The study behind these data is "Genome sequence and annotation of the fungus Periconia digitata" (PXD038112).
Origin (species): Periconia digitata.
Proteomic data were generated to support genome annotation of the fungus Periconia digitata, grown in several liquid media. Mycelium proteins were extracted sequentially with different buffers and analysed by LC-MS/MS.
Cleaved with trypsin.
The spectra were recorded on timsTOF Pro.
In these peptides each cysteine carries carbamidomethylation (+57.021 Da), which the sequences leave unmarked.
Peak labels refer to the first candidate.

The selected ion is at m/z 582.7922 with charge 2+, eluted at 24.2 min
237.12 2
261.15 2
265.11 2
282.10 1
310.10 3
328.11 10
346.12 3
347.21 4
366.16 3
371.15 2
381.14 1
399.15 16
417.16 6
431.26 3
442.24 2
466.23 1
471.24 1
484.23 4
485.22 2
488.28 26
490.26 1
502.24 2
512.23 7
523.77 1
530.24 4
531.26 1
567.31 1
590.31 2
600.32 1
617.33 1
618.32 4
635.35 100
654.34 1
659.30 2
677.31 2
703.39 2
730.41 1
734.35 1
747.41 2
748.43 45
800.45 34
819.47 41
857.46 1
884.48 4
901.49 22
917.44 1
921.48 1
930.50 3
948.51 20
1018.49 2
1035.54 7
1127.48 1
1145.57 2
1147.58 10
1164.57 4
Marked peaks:
- y6, 635.35
- y7, 748.43
- y8, 819.47
- y5, 488.28
- y9, 948.51
- b4-18, 399.15
- b3-18, 328.11
- y10, 1035.54
- b5-18, 512.23
- b4, 417.16
- prec, 1164.57
- b5, 530.24
- y6-17, 618.32
- y4, 431.26
- b3, 346.12
- y9-18, 930.50
- y2, 261.15
- b6-18, 659.30
- a5, 502.24
- b6, 677.31
- b10, 1018.49
What it could be:
  ESEAIFGGINK (near certain)
Monoisotopic mass: 1163.5823 Da
Mass error: -10.6 ppm
Backbone bonds with an ion: 9 of 10
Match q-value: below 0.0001
Source protein: Peptidase A1 domain-containing protein (PDIGIT_LOCUS8039, A0A9W4UGL7)
Protein positions: 184-194
Taxon: Periconia digitata
Another precursor seems to contribute: TYTPLQDLSK, 2+, precursor 583.30. Ions: b2 265.11, b3 366.16, y5 590.31, y6 703.39, y7 800.45, y8 901.49